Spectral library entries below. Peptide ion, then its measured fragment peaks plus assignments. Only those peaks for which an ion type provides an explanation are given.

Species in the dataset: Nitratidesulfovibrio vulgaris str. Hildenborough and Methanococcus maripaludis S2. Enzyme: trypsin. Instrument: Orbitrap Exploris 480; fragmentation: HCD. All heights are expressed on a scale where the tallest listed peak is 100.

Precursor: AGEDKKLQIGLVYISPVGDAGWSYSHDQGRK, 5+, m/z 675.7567
129.103=20.1 y1-H2O, 136.076=28.6 imm Y, 159.092=19.3 imm W, 169.134=22.6 PV-CO internal, 171.113=15.6 IG internal
187.072=12.1 GE internal, 197.129=8.1 PV internal, 369.178=13.4 PVGD internal, 484.205=8.3 b5-NH3, 488.296=14.2 y4
539.261=8.0 y9++, 577.337=8.2 b11++, 587.281=92.9 y16+++, 616.288=9.7 y17+++, 626.869=47.8 b12++
632.296=8.5 y10++, 660.809=22.5 y11++, 696.328=22.9 y12++, 708.401=60.1 b13++, 753.841=13.7 y13++
764.944=14.9 b14++, 782.354=100.0 y14++, 799.456=20.8 b15-H2O++, 808.462=19.5 b15++, 827.418=10.2 y7
831.888=29.6 y15++, 880.417=63.0 y16++, 923.934=17.9 y17++, 990.477=7.6 y8, 1077.512=11.9 y9
Posterior probability: 99%